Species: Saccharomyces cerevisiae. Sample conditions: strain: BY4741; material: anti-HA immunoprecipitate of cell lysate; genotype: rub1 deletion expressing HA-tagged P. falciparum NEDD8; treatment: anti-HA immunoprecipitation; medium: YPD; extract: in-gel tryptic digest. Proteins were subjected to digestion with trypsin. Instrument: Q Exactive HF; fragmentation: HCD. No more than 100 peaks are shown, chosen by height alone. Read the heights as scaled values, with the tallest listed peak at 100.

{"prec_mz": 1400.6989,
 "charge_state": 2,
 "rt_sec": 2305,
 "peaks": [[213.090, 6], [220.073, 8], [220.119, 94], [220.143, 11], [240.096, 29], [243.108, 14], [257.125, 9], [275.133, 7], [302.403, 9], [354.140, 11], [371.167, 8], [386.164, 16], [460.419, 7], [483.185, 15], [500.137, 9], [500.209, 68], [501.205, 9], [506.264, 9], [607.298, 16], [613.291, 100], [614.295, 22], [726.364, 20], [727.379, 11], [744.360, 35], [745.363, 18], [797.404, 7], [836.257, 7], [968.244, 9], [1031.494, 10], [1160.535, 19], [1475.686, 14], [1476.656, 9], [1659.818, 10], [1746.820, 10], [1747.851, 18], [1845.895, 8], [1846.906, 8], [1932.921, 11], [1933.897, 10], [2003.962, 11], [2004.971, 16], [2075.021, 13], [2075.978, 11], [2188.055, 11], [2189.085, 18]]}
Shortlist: {"[+42.0106]-SQQNILAASVSALSLDESTVHTGGASSK": 0.99}
Mass error: -1.9 ppm
Explained intensity: 65%
Bond coverage: 15 of 27
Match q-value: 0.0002
Protein: SED5-binding protein 3 (SFB3, P38810)
Species: Saccharomyces cerevisiae
Order not shown by the fragments: S1-Q3, A12-L13, S14-D16, S18-V20, G23-K28
Ions assigned: 506.264: y6; 607.298: y7; 744.360: y8; 1031.494: y11; 1160.535: y12; 1475.686: y15; 1659.818: y17; 1746.820: y18; 1845.895: y19; 1932.921: y20; 2003.962: y21; 2075.021: y22; 2188.055: y23; 386.164: b3; 500.209: b4; 613.291: b5; 726.364: b6; 797.404: b7; 240.096: b2-H2O; 483.185: b4-NH3; 243.108: int. QN; 614.295: b5 M+1; 745.363: y8 M+1; 1846.906: y19 M+1; 2004.971: y21 M+1